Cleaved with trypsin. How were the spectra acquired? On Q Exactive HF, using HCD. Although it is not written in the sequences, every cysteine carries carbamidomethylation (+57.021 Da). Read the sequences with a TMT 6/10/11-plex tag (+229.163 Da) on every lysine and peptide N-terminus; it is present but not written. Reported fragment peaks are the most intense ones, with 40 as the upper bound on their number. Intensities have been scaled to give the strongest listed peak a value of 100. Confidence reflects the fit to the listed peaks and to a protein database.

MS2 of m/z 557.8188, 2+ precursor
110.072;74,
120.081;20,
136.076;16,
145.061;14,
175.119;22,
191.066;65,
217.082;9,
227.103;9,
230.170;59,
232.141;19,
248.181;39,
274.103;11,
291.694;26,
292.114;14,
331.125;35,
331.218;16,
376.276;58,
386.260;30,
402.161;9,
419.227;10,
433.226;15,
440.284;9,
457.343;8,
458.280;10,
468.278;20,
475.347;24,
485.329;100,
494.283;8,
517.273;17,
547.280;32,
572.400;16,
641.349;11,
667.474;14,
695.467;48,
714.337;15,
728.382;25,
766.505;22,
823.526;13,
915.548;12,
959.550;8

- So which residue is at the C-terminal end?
  G = glycine.

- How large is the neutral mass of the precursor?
  (m/z − 1.00728) × 2 = 1113.623 Da.

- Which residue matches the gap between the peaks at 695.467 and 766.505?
  The gap is 71.038, which matches alanine (A), residue mass 71.037.

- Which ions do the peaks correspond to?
  y2 +DG 191.066 | y3 +T 292.114 | b2 +GV 386.260 | b3 +V 485.329 | b5 +PL 695.467 | b6 +A 766.505 | b7 +G 823.526 | y3-H2O 274.103 | y4-H2O 331.125 | y5-H2O 402.161 | a5 667.474 | whole tag 230.170

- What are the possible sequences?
  GVVPLAGTDG (very high, 99%)

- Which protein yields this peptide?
  Fructose-bisphosphate aldolase C (Aldoc, P09117), residues 112 to 121.

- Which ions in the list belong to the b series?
  b2, b3, b5, b6 and b7.

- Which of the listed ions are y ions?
  y2 and y3.

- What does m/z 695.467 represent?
  The annotation at m/z 695.467 is b5, which stands for the first 5 residues (GVVPL), charge 1+.